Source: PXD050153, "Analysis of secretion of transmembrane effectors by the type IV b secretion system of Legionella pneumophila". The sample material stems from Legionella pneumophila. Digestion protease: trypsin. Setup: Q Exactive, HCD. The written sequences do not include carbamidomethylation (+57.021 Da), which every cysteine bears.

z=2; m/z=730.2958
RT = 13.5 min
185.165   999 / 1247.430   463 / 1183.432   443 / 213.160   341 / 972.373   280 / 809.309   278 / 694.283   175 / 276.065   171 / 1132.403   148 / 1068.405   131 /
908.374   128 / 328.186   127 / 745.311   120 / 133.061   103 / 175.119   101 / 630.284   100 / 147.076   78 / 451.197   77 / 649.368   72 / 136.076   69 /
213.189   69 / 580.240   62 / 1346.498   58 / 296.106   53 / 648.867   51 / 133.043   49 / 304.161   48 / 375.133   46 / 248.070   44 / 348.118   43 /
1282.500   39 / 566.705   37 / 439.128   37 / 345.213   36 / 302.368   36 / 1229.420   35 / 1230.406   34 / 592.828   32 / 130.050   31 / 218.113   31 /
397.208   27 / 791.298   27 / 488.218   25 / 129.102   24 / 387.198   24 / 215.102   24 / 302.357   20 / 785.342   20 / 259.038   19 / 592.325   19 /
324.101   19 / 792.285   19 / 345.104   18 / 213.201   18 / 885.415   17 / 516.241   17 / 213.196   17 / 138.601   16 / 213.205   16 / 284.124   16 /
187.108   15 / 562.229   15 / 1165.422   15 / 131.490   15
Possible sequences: {"IVDCYDNEM(+15.99)ER": 0.99}
PTMs: oxidation on M9
Theoretical neutral mass: 1458.5755 Da
Share of listed intensity explained: 85%
Bonds covered: 10 of 10
Neutral mass: 1458.577 Da
Stretches of unproven order: none
Explained peaks:
185.165   999 "a(2)" / 1247.430   463 "y(9)" / 1183.432   443 "y(9)-CH4SO" / 213.160   341 "b(2)" / 972.373   280 "y(7)" / 809.309   278 "y(6)" / 694.283   175 "y(5)" / 276.065   171 "internal DC" / 1132.403   148 "y(8)" / 1068.405   131 "y(8)-CH4SO" /
908.374   128 "y(7)-CH4SO" / 328.186   127 "b(3)" / 745.311   120 "y(6)-CH4SO" / 133.061   103 "?" / 175.119   101 "y(1)" / 630.284   100 "y(5)-CH4SO" / 147.076   78 "?" / 451.197   77 "y(3)" / 649.368   72 "?" / 136.076   69 "immonium Y" /
213.189   69 "?" / 580.240   62 "y(4)" / 1346.498   58 "y(10)" / 296.106   53 "internal CY-CO" / 648.867   51 "?" / 133.043   49 "immonium C(cam)" / 304.161   48 "y(2)" / 375.133   46 "internal VDC" / 248.070   44 "internal DC-CO" / 348.118   43 "?" /
1282.500   39 "y(10)-CH4SO" / 566.705   37 "y(8)²⁺" / 439.128   37 "internal DCY" / 345.213   36 "?" / 302.368   36 "?" / 1229.420   35 "y(9)-H2O" / 1230.406   34 "y(9)-NH3" / 592.828   32 "?" / 130.050   31 "?" / 218.113   31 "?" /
397.208   27 "?" / 791.298   27 "y(6)-H2O" / 488.218   25 "b(4)" / 129.102   24 "?" / 387.198   24 "y(3)-CH4SO" / 215.102   24 "internal VD" / 302.357   20 "?" / 785.342   20 "?" / 259.038   19 "?" / 592.325   19 "?" /
324.101   19 "internal CY" / 792.285   19 "y(6)-NH3" / 345.104   18 "?" / 213.201   18 "?" / 885.415   17 "?" / 516.241   17 "y(4)-CH4SO" / 213.196   17 "?" / 138.601   16 "?" / 213.205   16 "?" / 284.124   16 "?" /
187.108   15 "internal VD-CO" / 562.229   15 "y(4)-H2O" / 1165.422   15 "?" / 131.490   15 "?"